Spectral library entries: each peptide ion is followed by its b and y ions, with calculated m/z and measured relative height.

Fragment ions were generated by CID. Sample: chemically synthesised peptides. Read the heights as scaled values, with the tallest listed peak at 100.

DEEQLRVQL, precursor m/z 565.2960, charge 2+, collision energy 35
<pre>
245.077 4 b2
258.169 1 y4(2+)
260.160 6 y2
359.229 5 y3
374.119 4 b3
386.185 3 b6(2+)
435.719 4 b7(2+)
443.261 15 y7(2+)
499.749 100 b8(2+)
502.178 4 b4
507.783 8 y8(2+)
515.330 18 y4
615.262 7 b5
628.414 6 y5
756.473 4 y6
771.363 10 b6
870.432 17 b7
885.515 4 y7
998.490 5 b8
</pre>

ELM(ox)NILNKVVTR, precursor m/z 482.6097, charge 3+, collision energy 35
<pre>
175.119 7 y1
188.121 3 y3(2+)
243.134 6 b2
276.167 15 y2
301.703 7 y5(2+)
358.724 22 y6(2+)
375.235 89 y3
390.169 3 b3
415.266 100 y7(2+)
471.808 20 y8(2+)
474.303 23 y4
504.212 1 b4
528.830 28 y9(2+)
536.297 7 b9(2+)
585.831 2 b10(2+)
602.348 23 y10(2+)
602.398 23 y5
617.296 3 b5
636.355 3 b11(2+)
716.441 1 y6
730.380 2 b6
829.525 1 y7
844.423 1 b7
942.609 1 y8
</pre>

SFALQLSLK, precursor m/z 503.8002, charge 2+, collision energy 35
<pre>
147.113 1 y1
235.108 27 b2
260.197 4 y2
306.145 18 b3
347.229 13 y3
351.231 1 y6(2+)
386.750 4 y7(2+)
419.229 10 b4
460.284 15 y8(2+)
460.313 15 y4
547.287 4 b5
588.372 23 y5
660.372 8 b6
701.456 27 y6
747.404 4 b7
772.493 100 y7
860.488 3 b8
919.561 1 y8
</pre>

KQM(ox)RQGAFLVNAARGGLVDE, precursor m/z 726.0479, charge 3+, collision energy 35
<pre>
257.161 1 b2
263.087 9 y2
280.652 1 b4(2+)
344.682 1 b5(2+)
362.156 3 y3
373.192 1 b6(2+)
373.196 1 y7(2+)
404.196 1 b3
408.711 2 b7(2+)
408.714 2 y8(2+)
444.233 2 y9(2+)
475.240 2 y4
482.245 7 b8(2+)
501.254 2 y10(2+)
532.261 5 y5
538.787 26 b9(2+)
550.788 2 y11(2+)
560.297 3 b4
588.321 40 b10(2+)
589.283 4 y6
607.330 2 y12(2+)
645.343 15 b11(2+)
680.861 19 b12(2+)
680.865 19 y13(2+)
688.356 2 b5
716.380 12 b13(2+)
716.383 12 y14(2+)
745.377 7 b6
745.384 7 y7
794.430 19 b14(2+)
808.923 2 y16(2+)
816.414 23 b7
816.421 23 y8
822.941 4 b15(2+)
851.452 13 b16(2+)
887.458 16 y9
907.994 63 b17(2+)
957.528 100 b18(2+)
960.491 6 y18(2+)
963.483 7 b8
1001.501 44 y10
1015.042 23 b19(2+)
1024.521 22 y19(2+)
1076.567 4 b9
1100.569 16 y11
1175.635 3 b10
1213.654 3 y12
1289.678 1 b11
1360.715 1 b12
1360.722 1 y13
1431.753 1 b13
1431.759 1 y14
1488.781 1 y15
1616.839 1 y16
</pre>

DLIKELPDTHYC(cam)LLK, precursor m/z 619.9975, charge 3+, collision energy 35
<pre>
187.144 1 y3(2+)
229.118 7 b2
260.197 4 y2
267.159 1 y4(2+)
300.174 1 b5(2+)
342.202 4 b3
348.691 1 y5(2+)
373.281 2 y3
405.242 1 b7(2+)
417.221 10 y6(2+)
462.755 1 b8(2+)
467.744 100 y7(2+)
470.297 2 b4
513.279 1 b9(2+)
525.258 1 y8(2+)
533.312 6 y4
573.784 24 y9(2+)
581.809 12 b10(2+)
599.340 10 b5
630.326 10 y10(2+)
663.340 3 b11(2+)
694.848 17 y11(2+)
696.375 38 y5
712.424 15 b6
743.356 8 b12(2+)
758.895 52 y12(2+)
799.898 14 b13(2+)
809.477 2 b7
815.437 18 y13(2+)
833.434 7 y6
856.440 13 b14(2+)
924.504 42 b8
934.482 3 y7
1025.551 5 b9
1049.508 1 y8
1146.561 4 y9
1162.610 1 b10
1259.645 1 y10
1325.674 1 b11
1388.688 1 y11
</pre>

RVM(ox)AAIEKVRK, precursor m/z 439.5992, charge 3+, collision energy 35
<pre>
147.113 5 y1
152.111 1 y2(2+)
202.110 7 b3(2+)
237.628 8 b4(2+)
256.177 4 b2
265.692 33 y4(2+)
273.147 32 b5(2+)
303.214 12 y2
329.689 4 b6(2+)
330.214 26 y5(2+)
386.756 27 y6(2+)
394.210 3 b7(2+)
402.282 100 y3
403.212 33 b3
422.274 8 y7(2+)
457.793 4 y8(2+)
474.249 56 b4
530.377 75 y4
531.310 35 y9(2+)
545.286 93 b5
580.845 4 y10(2+)
585.842 39 b10(2+)
658.370 57 b6
659.420 96 y5
772.504 16 y6
787.413 49 b7
843.541 1 y7
915.508 1 b8
1014.576 1 b9
</pre>

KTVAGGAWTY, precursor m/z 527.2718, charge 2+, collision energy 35
<pre>
182.081 30 y1
229.142 1 b5(2+)
230.150 2 b2
257.653 1 b6(2+)
283.129 42 y2
293.171 1 b7(2+)
329.218 8 b3
386.211 2 b8(2+)
400.255 17 b4
436.735 25 b9(2+)
457.277 7 b5
469.208 15 y3
514.298 4 b6
540.245 1 y4
585.336 26 b7
597.267 3 y5
654.288 13 y6
725.325 15 y7
771.415 65 b8
824.394 2 y8
872.462 100 b9
925.441 1 y9
</pre>

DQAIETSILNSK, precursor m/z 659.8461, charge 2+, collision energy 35
<pre>
234.145 5 y2
244.093 28 b2
315.130 43 b3
331.198 4 y6(2+)
348.188 24 y3
428.214 29 b4
446.243 1 y8(2+)
461.272 25 y4
538.303 2 y10(2+)
557.257 17 b5
574.356 13 y5
602.333 12 y11(2+)
745.336 8 b7
762.436 38 y7
858.420 10 b8
891.478 100 y8
971.504 16 b9
1004.562 35 y9
1075.599 38 y10
1085.547 6 b10
1172.579 5 b11
</pre>

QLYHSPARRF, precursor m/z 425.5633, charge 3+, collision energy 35
<pre>
166.086 13 y1
242.150 6 b2
271.640 1 b4(2+)
275.166 1 y4(2+)
315.156 3 b5(2+)
322.187 1 y2
323.693 7 y5(2+)
363.682 5 b6(2+)
367.209 58 y6(2+)
399.201 8 b7(2+)
405.213 19 b3
435.738 29 y7(2+)
477.251 1 b8(2+)
478.288 1 y3
517.270 100 y8(2+)
542.272 2 b4
549.326 1 y4
573.812 14 y9(2+)
629.304 7 b5
726.357 1 b6
733.410 1 y6
797.394 1 b7
</pre>

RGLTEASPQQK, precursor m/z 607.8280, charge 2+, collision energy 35
<pre>
214.130 1 b2
275.171 8 y2
279.156 2 b5(2+)
294.161 1 y5(2+)
327.214 4 b3
358.190 1 b7(2+)
394.201 1 y7(2+)
403.230 1 y3
406.717 4 b8(2+)
428.262 5 b4
470.746 8 b9(2+)
500.283 32 y4
501.267 8 y9(2+)
534.775 15 b10(2+)
557.304 21 b5
587.315 13 y5
628.341 20 b6
658.352 12 y6
715.373 100 b7
787.394 2 y7
812.426 3 b8
888.442 3 y8
940.485 53 b9
1001.526 1 y9
1058.548 3 y10
1068.543 32 b10
</pre>

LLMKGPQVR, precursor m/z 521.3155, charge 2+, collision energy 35
<pre>
175.119 5 y1
227.175 18 b2
250.153 1 y4(2+)
272.170 2 b5(2+)
274.187 3 y2
342.711 13 y6(2+)
358.216 8 b3
402.246 3 y3
408.231 55 y7(2+)
464.773 25 y8(2+)
486.311 9 b4
499.299 27 y4
543.332 5 b5
556.320 100 y5
640.385 5 b6
684.415 34 y6
768.444 3 b7
815.456 32 y7
867.512 6 b8
928.540 2 y8
</pre>